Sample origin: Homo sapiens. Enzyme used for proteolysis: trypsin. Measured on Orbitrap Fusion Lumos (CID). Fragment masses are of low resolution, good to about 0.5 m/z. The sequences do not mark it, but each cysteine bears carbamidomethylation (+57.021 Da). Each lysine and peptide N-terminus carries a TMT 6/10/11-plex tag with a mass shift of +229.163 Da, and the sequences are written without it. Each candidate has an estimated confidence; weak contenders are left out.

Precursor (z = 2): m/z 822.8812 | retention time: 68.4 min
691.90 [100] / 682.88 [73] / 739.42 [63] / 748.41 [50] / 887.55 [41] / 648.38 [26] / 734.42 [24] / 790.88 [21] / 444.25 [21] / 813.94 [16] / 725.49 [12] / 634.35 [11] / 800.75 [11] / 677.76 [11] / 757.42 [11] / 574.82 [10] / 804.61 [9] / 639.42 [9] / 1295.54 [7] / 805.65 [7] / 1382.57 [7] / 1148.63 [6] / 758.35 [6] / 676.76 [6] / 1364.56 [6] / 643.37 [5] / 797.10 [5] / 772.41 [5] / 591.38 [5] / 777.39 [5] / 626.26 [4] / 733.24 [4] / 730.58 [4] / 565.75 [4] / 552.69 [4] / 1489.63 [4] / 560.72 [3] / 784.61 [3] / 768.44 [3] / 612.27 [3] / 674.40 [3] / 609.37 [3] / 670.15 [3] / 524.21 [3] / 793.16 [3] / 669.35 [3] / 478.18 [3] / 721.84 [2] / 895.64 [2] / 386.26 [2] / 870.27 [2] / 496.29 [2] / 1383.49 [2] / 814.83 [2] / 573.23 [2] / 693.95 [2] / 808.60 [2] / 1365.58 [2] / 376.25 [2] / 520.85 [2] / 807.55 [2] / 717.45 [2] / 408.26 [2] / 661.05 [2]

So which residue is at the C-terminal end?
Methionine, i.e. M.

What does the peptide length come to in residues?
It contains 11 residues.

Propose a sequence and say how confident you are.
RQEEDCTFSIM
Confidence: confident, 99%

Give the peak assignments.
b1 at 386.26, b3 at 643.37, b4 at 772.41, b5 at 887.55, b5++ at 444.25, b7 at 1148.63, b7++ at 574.82, b8 at 1295.54, b8++ at 648.38, b9 at 1382.57, b9++ at 691.90, b10++ at 748.41, b2-H2O at 496.29, b3-NH3 at 626.26, b8-H2O++ at 639.42, b9-H2O at 1364.56, b9-H2O++ at 682.88, b10-H2O++ at 739.42, p-H2O++ at 813.94, b9 iso1 at 1383.49